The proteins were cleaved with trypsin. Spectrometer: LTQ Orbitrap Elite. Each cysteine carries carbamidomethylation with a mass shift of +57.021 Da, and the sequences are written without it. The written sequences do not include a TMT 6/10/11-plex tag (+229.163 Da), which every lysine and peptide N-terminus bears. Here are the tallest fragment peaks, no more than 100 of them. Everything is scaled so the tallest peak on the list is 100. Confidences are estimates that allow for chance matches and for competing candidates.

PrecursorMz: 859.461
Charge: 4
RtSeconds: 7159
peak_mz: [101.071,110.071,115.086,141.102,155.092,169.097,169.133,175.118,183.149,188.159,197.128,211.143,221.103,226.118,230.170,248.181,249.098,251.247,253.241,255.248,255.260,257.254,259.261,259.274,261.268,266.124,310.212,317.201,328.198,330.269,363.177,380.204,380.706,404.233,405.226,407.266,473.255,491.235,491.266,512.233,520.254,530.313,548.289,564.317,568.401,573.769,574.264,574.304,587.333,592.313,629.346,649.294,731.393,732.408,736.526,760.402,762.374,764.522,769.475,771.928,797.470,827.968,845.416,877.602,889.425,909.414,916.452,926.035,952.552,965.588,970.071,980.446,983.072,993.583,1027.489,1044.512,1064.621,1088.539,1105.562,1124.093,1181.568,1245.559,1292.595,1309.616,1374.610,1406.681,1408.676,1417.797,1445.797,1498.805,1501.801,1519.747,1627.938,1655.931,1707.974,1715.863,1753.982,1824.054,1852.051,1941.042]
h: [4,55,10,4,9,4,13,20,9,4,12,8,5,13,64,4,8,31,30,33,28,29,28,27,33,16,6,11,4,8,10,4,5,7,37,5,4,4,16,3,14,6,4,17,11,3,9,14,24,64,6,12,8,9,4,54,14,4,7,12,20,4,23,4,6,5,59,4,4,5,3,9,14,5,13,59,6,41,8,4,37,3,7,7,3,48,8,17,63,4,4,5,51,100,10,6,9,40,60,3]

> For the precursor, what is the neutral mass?
M = (m/z − 1.00728) × 4 = 3433.815 Da.

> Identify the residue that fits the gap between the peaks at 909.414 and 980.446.
The interval measures 71.032 and matches alanine (A), residue mass 71.037.

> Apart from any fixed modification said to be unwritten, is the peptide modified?
Yes, the following: oxidation on M22.

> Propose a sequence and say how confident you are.
SSSTPAVGGDKPLPVLPQHQAM[+15.9949]IEDMVR
Estimated confidence: very strong

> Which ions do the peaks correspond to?
imm Q 101.071
imm H 110.071
y(1) 175.118
intact tag 230.170
int LPV 310.212
b(1) 317.201
int PQH 363.177
b(2) 404.233
y(3) 405.226
int PLPV 407.266
b(3)-H2O 473.255
int PQHQ 491.235
b(3) 491.266
y(4) 520.254
int GDK 530.313
a(4) 564.317
int KPL 568.401
b(4)-H2O 574.304
int GGDK 587.333
b(4) 592.313
y(5) 649.294
a(6) 732.408
b(6) 760.402
y(6) 762.374
b(12)++ 771.928
y(7)-CH4SO 845.416
y(7) 909.414
y(8)-CH4SO 916.452
y(8) 980.446
b(16)++ 983.072
y(9)-CH4SO 1044.512
b(10) 1088.539
y(10)-CH4SO 1181.568
y(10) 1245.559
y(12)-CH4SO 1406.681
a(11) 1417.797
b(11) 1445.797
a(13) 1627.938
b(13) 1655.931
a(15) 1824.054
b(15) 1852.051